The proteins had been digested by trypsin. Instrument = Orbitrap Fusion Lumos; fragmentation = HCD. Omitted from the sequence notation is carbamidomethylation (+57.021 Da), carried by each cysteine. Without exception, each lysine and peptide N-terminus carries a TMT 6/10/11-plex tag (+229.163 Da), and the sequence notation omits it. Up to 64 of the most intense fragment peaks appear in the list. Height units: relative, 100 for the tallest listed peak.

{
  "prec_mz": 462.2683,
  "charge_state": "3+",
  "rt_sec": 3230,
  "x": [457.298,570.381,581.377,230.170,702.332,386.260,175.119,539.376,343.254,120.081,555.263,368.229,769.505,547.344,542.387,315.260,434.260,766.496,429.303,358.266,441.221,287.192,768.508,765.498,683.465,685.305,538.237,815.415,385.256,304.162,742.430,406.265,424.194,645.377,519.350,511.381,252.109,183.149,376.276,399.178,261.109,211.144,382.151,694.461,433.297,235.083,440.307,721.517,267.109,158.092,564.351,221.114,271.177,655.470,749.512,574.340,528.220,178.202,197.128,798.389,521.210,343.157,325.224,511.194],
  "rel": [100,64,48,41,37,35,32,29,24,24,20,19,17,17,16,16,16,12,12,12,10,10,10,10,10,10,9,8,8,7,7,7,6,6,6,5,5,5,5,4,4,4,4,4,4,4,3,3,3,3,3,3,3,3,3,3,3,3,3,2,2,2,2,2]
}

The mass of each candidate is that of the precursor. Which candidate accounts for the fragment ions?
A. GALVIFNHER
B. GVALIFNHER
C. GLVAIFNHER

B, that is, GVALIFNHER.

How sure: 0.99
Peak labels: 120.08 (immonium F), 158.09 (y(1)-NH3), 175.12 (y(1)), 221.11 (y(3)++), 230.17 (intact tag), 252.11 (internal NH), 267.11 (internal HE), 287.19 (b(1)), 304.16 (y(2)), 343.16 (y(5)-NH3++), 358.27 (a(2)), 386.26 (b(2)), 399.18 (internal FNH), 424.19 (y(3)-NH3), 429.30 (a(3)), 441.22 (y(3)), 457.30 (b(3)), 528.22 (internal FNHE), 538.24 (y(4)-NH3), 542.39 (a(4)), 555.26 (y(4)), 570.38 (b(4)), 655.47 (a(5)), 683.47 (b(5)), 685.31 (y(5)-NH3), 702.33 (y(5)), 798.39 (y(6)-NH3), 815.42 (y(6))